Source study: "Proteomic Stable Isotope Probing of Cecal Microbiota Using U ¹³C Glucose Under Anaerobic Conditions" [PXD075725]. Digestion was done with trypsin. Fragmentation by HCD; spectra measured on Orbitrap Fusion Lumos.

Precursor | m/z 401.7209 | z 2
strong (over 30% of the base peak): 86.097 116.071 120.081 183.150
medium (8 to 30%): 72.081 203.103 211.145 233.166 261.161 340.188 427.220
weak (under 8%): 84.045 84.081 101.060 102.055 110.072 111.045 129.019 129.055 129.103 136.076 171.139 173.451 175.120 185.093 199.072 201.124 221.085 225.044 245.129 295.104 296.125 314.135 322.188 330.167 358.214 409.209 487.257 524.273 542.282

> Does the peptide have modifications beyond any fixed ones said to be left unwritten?
No modifications to list.

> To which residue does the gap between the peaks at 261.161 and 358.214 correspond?
The step is 97.053; proline (P) has residue mass 97.053 and matches it.

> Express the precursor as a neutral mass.
Neutral mass = 2 × (m/z − 1.00728) = 801.427 Da.

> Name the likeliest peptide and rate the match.
1) IFPIESP (prob. 90%)

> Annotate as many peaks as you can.
mz,ion
116.071,y1 +P
203.103,y2 +S
542.282,y5 +PIE
261.161,b2 +IF
358.214,b3 +P
185.093,y2-H2O
314.135,y3-H2O
427.220,y4-H2O
524.273,y5-H2O
233.166,a2
183.150,internal PI-CO
211.145,internal PI
245.129,internal FP
330.167,internal IES
340.188,internal PIE
487.257,internal FPIE
84.045,immonium E-H2O
86.097,immonium L/I
102.055,immonium E
120.081,immonium F

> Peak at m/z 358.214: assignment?
That peak, m/z 358.214, is b3: the first 3 residues (IFP), charge 1+.

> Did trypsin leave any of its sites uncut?
None.

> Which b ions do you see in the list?
b2 and b3.